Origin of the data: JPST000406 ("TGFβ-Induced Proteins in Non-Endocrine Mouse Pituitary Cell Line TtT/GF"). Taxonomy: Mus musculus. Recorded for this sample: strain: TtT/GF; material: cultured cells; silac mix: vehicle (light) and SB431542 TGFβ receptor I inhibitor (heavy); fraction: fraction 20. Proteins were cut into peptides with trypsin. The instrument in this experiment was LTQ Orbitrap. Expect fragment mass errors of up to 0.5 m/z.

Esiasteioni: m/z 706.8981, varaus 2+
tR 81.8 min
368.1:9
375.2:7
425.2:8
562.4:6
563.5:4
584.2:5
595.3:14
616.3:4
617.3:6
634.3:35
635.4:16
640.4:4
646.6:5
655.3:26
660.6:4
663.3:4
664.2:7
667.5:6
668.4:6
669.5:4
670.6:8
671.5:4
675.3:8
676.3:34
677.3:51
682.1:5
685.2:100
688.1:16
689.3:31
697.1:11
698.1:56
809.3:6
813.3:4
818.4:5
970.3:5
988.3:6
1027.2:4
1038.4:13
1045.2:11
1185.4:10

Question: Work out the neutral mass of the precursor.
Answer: 1411.782 Da. Working: subtract the proton mass 1.00728 from the m/z, then multiply by 2.

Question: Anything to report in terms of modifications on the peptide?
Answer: Yes, list a heavy SILAC label on K13.

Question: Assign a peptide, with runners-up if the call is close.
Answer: NLFTQTLGLGSQK(+6.02)
Posterior probability: 0.99
Alternative assignments: n/a

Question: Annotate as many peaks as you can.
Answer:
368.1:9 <y3>
375.2:7 <b3>
425.2:8 <y4>
562.4:6 <?>
563.5:4 <?>
584.2:5 <?>
595.3:14 <y6>
616.3:4 <?>
617.3:6 <?>
634.3:35 <?>
635.4:16 <?>
640.4:4 <?>
646.6:5 <?>
655.3:26 <?>
660.6:4 <?>
663.3:4 <?>
664.2:7 <?>
667.5:6 <?>
668.4:6 <?>
669.5:4 <?>
670.6:8 <?>
671.5:4 <?>
675.3:8 <?>
676.3:34 <?>
677.3:51 <?>
682.1:5 <?>
685.2:100 <?>
688.1:16 <b6-NH3>
689.3:31 <?>
697.1:11 <?>
698.1:56 <p-H2O^2+>
809.3:6 <y8>
813.3:4 <?>
818.4:5 <b7>
970.3:5 <b9-H2O>
988.3:6 <b9>
1027.2:4 <?>
1038.4:13 <y10>
1045.2:11 <b10>
1185.4:10 <y11>

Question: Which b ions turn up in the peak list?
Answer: b3, b7, b9 and b10.

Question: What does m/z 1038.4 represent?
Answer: Ion: y10. m/z: 1038.4. Corresponds to the last 10 residues (TQTLGLGSQK), charge 1+.